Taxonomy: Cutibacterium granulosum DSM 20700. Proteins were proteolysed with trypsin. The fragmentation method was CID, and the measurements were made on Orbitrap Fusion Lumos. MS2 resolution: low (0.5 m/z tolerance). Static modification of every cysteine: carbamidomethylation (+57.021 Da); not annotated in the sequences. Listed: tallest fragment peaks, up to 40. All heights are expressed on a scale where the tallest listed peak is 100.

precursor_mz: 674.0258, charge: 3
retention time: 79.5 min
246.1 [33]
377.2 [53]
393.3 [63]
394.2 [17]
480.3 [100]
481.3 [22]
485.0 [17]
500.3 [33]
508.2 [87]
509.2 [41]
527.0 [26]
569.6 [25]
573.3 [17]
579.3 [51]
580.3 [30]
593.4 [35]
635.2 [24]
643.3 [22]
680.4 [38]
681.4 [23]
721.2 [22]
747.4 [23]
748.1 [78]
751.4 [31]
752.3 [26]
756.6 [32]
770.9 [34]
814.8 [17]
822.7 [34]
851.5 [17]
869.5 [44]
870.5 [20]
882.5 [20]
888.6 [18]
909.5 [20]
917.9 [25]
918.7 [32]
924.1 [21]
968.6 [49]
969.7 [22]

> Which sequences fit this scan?
SVVDEILLVSGEDAISFAR (confidence 99%)

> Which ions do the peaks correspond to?
246.1 [y2+ +AR], 393.3 [y3+ +F], 480.3 [y4+ +S], 593.4 [y5+ +I], 527.0 [y10++], 917.9 [y17++], 643.3 [b6+], 756.6 [b7+ +L], 869.5 [b8+ +L], 968.6 [b9+ +V], 485.0 [b9++], 770.9 [b15++], 814.8 [b16++ +S], 851.5 [b8-H2O+], 394.2 [y3+ 13C], 481.3 [y4+ 13C], 870.5 [b8+ 13C], 969.7 [b9+ 13C]

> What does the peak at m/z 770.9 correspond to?
m/z 770.9 = b15++; the first 15 residues (SVVDEILLVSGEDAI), charge 2+.

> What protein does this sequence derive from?
Cysteine synthase (H641_03205, U1FCR7), residues 236 to 254.

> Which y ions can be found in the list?
y2, y3, y4, y5, y10 and y17.

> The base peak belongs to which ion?
m/z 480.3 is identified as y4+, representing the last 4 residues (SFAR), charge 1+.